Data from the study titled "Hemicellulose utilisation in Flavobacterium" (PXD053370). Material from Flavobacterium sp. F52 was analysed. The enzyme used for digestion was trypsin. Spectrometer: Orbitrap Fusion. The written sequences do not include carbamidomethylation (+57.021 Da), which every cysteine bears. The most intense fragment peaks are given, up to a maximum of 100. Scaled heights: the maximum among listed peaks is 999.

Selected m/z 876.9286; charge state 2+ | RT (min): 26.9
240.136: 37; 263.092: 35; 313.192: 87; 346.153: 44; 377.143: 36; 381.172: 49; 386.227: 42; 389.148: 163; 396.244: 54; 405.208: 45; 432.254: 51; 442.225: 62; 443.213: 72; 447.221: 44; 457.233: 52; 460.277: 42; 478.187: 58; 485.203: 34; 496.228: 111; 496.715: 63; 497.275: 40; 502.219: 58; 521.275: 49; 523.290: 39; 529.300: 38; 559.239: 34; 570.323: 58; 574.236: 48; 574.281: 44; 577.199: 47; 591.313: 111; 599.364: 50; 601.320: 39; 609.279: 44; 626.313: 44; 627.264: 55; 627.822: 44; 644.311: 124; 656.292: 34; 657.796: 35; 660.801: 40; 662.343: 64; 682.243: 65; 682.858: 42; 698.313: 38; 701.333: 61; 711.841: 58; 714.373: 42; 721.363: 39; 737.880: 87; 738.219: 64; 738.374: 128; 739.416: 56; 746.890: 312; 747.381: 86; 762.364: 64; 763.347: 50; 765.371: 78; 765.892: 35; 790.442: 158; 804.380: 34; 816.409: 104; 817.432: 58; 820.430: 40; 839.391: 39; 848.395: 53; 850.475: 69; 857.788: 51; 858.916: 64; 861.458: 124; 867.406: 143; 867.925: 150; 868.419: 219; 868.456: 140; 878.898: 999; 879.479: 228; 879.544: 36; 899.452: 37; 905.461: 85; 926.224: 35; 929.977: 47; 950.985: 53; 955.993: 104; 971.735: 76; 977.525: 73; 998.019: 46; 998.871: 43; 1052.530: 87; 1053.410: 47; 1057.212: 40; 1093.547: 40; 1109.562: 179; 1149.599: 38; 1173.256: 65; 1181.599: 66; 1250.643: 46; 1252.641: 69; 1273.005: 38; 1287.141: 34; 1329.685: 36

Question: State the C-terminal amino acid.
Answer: R = arginine.

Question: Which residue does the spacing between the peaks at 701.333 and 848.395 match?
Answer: The gap amounts to 147.062; the matching residue is phenylalanine (F) at residue mass 147.068.

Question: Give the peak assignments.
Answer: 432.254 y4, 662.343 y6 +TE, 790.442 y7 +K, 905.461 y8 +D, 1052.530 y9 +F, 1109.562 y10 +G, 626.313 y12^2 +AA, 682.858 y13^2 +L, 746.890 y14^2 +Q, 389.148 b3 +MEQ, 644.311 b6 +LAA, 701.333 b7 +G, 848.395 b8 +F, 737.880 y14-H2O^2, 738.374 y14-NH3^2, 485.203 b4-NH3, 867.925 p-H2O^2, 868.419 p-NH3^2, 442.225 int(EQLA)

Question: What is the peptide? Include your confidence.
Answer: MEQLAAGFDKTESGLR
Reliability: very high, 99%